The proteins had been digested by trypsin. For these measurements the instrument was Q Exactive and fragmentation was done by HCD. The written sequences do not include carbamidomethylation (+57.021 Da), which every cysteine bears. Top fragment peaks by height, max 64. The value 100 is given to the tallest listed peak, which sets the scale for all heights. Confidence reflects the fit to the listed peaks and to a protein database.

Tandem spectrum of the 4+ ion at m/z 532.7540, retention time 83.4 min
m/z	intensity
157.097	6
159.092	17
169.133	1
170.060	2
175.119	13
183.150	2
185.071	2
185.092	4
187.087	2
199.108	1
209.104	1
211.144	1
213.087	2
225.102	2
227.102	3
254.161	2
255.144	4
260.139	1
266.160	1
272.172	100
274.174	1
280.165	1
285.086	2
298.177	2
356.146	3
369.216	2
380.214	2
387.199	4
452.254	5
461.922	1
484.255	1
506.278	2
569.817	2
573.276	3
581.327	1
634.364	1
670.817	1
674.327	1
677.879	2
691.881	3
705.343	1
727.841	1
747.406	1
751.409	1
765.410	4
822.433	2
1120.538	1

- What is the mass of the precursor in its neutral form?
  Neutral mass = 4 × (m/z − 1.00728) = 2126.987 Da.

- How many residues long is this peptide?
  It has 18 residues.

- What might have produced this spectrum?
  {"SPLAHKMPEEYGNTWDPR": "confident"}

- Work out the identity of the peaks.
  y1 at 175.119, y2 at 272.172, y3 at 387.199, y4 at 573.276, y5 at 674.327, b2 at 185.092, b3 at 298.177, b4 at 369.216, b5 at 506.278, b6 at 634.364, b7 at 765.410, b10 at 1120.538, b12^2+ at 670.817, b13^2+ at 727.841, y2-18 at 254.161, y2-17 at 255.144, b3-18 at 280.165, b7-18 at 747.406, a2 at 157.097, int PL-28 at 183.150, int PE-28 at 199.108, int AH at 209.104, int PL at 211.144, int DP at 213.087, int PE at 227.102, int HK at 266.160, int PEE at 356.146, Imm-W at 159.092